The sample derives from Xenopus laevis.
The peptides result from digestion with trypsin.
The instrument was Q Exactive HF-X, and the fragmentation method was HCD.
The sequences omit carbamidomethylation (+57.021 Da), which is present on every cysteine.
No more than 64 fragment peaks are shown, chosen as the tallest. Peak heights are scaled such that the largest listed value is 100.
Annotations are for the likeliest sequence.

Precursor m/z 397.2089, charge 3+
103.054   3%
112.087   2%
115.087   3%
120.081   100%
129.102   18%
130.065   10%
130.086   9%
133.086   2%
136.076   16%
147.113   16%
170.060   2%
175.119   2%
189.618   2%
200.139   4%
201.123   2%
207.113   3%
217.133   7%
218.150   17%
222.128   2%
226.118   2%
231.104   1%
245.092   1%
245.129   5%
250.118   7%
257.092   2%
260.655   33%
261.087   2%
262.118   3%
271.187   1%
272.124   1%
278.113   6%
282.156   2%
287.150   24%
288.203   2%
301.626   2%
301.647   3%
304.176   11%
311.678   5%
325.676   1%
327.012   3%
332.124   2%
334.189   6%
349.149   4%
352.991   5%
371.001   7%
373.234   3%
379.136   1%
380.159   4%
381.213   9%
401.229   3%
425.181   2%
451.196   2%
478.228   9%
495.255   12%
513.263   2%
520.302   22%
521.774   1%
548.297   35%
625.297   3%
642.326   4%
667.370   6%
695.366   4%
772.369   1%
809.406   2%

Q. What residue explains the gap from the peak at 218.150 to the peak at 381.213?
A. The two peaks differ by 163.063; this matches tyrosine (Y), residue mass 163.063.

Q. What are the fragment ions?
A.
112.087: imm R-NH3
120.081: imm F
129.102: y1-H2O+
130.086: y1-NH3+
136.076: imm Y
147.113: y1+
200.139: y2-H2O+
201.123: y2-NH3+
217.133: int PF-CO
218.150: y2+
245.129: int PF
250.118: int NY-CO
262.118: int FN
278.113: int NY
287.150: b2-NH3+
304.176: b2+
349.149: int NYA
373.234: a3+
381.213: y3+
401.229: b3+
425.181: int FNY
478.228: y4-NH3+
495.255: y4+
520.302: a4+
521.774: y8++
548.297: b4+
625.297: y5-NH3+
642.326: y5+
667.370: a5+
695.366: b5+
772.369: y6-NH3+
809.406: b6+

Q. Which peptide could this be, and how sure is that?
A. FRPFFNYAK
Assignment confidence: 99%

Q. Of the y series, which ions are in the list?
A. y1, y2, y3, y4, y5 and y8.